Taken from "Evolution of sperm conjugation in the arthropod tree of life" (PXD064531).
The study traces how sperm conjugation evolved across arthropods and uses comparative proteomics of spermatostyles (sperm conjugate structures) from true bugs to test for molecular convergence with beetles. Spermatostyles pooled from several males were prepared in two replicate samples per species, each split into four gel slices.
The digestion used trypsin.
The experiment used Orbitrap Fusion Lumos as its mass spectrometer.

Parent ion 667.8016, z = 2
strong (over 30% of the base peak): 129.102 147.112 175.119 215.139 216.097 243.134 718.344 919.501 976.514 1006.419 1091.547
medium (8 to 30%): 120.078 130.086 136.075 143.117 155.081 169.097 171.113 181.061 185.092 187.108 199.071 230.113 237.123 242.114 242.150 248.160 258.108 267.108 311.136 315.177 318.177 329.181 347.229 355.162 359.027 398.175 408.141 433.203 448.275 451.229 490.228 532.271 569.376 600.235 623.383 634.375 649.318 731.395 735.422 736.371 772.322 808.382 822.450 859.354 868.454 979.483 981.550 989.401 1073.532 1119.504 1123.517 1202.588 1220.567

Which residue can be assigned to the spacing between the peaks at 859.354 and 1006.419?
It works out to 147.065, which fits phenylalanine (F) (residue mass 147.068).

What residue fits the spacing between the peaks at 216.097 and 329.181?
The match is leucine or isoleucine (L/I): gap 113.084, residue mass 113.084.

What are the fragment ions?
ion	m/z
y3	398.175
y5	600.235
y7	772.322
y8	859.354
y9	1006.419
y10	1119.504
b2	216.097
b3	329.181
y2-17	267.108
y9-17	989.401
b2-17	199.071
b7-17	718.344

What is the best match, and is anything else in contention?
SQIFSTASDNQH (prob. 0.99)

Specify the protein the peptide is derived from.
Uncharacterized protein (g.33059, A0A1B6FP92, Cuerna arida), residues 451 to 462.